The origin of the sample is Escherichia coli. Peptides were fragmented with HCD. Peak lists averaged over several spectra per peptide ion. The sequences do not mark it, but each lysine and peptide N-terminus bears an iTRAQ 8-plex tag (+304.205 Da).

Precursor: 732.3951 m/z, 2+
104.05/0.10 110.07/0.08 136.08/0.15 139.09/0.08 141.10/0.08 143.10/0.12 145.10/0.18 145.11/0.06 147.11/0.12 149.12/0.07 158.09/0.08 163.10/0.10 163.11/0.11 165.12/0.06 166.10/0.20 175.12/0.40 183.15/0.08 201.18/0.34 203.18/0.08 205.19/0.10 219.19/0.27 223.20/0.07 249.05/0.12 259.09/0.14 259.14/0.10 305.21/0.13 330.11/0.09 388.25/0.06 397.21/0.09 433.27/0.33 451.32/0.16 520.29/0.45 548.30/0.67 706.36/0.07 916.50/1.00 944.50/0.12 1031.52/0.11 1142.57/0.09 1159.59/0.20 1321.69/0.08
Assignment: QDPIADMLTR [almost certain]
Calculated monoisotopic mass: 1462.7757 Da | Share of listed intensity explained: 53% | Cleavages seen: 5 of 9 | Protein match: Small ribosomal subunit protein uS8 (rpsH, P0A7W7) | Order not fixed by the main ion series: P3-I4, A5-D6, M7-T9
Peak annotations:
  175.12 y1
  520.29 y4
  706.36 y6
  916.50 y8
  1031.52 y9
  433.27 b1
  548.30 b2
  944.50 b6
  158.09 y1-NH3
  259.14 y2-NH3
  397.21 int DPIA
  104.05 imm(M)
  305.21 whole tag